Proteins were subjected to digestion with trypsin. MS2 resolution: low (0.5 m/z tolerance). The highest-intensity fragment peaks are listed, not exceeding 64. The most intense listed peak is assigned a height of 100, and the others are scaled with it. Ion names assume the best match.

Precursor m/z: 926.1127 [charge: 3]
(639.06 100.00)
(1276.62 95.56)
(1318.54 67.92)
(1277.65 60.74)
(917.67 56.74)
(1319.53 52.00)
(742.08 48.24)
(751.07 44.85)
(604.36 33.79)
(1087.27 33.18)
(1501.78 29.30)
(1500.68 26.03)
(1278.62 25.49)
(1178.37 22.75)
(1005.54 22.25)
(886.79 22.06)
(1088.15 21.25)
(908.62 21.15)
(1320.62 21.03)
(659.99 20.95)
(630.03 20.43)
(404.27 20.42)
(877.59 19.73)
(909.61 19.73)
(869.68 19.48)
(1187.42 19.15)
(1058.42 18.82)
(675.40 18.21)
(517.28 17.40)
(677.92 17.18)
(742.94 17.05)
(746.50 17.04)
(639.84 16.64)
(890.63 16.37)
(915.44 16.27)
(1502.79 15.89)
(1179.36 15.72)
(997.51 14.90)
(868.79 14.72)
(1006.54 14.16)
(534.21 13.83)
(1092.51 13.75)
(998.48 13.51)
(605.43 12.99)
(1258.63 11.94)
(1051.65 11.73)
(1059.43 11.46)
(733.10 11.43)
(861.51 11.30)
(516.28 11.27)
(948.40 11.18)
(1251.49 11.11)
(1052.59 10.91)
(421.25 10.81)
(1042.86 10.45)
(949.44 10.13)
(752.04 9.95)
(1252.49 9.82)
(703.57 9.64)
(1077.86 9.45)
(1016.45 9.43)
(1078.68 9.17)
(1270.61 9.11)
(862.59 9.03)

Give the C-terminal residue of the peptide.
R (arginine).

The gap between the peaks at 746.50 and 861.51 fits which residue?
The gap is 115.01, which matches aspartate (D), residue mass 115.03.

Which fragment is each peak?
y3 +QTR: 404.27
y4 +I: 517.28
y5 +S: 604.36
y6 +A: 675.40
y7 +A: 746.50
y8 +D: 861.51
y9 +S: 948.40
y10 +G: 1005.54
y11 +S: 1092.51
y13 +PS: 1276.62
y13(2+): 639.06
y14(2+) +E: 703.57
y17(2+) +C(cam)LT: 890.63
b10: 997.51
b12 +C(cam)L: 1270.61
b14 +TE: 1500.68
b14(2+): 751.07
b20(2+): 1016.45
b21(2+) +A: 1051.65
b22(2+) +A: 1087.27
b24(2+) +SI: 1187.42
y13-18: 1258.63
b14-18(2+): 742.08
b17-18(2+): 877.59
y5+i: 605.43
y10+i: 1006.54
y13+i: 1277.65
b14+i: 1501.78

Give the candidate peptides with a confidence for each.
#1 LATGEHVAAFC(cam)LTEPSSGSDAASIQTR (very high)